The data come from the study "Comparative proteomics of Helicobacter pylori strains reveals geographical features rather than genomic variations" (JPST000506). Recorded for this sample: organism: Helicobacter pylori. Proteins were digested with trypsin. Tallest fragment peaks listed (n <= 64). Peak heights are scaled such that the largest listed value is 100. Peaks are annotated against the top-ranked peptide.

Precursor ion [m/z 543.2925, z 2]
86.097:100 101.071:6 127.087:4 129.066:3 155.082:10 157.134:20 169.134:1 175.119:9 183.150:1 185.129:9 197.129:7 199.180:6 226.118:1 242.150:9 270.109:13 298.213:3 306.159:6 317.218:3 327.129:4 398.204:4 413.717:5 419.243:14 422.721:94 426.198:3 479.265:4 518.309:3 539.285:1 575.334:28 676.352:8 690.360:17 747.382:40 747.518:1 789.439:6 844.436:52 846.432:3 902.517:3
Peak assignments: 175.119 y1, 306.159 y2, 419.243 y3, 518.309 y4, 575.334 y5, 690.360 y6, 747.382 y7, 844.436 y8, 422.721 y8 2+, 479.265 y9 2+, 129.066 b2, 242.150 b3, 413.717 y8-H2O 2+, 101.071 a2, 127.087 int PG-CO, 155.082 int PG, 270.109 int PGD, 327.129 int PGDG, 426.198 int PGDGV, 539.285 int PGDGVL, 86.097 Imm-L/I
Ranking: {"GALPGDGVLMR": "very strong"}
Modified residues: none; Calculated monoisotopic mass: 1084.5699 Da; Observed mass: 1084.570 Da; Order not shown by the fragments: G1-A2
Likely also present: AILITEEGIK, charge 2, m/z 543.82; its peaks: 185.129 b2, 298.213 b3, 317.218 y3, 676.352 y6, 789.439 y7, 902.517 y8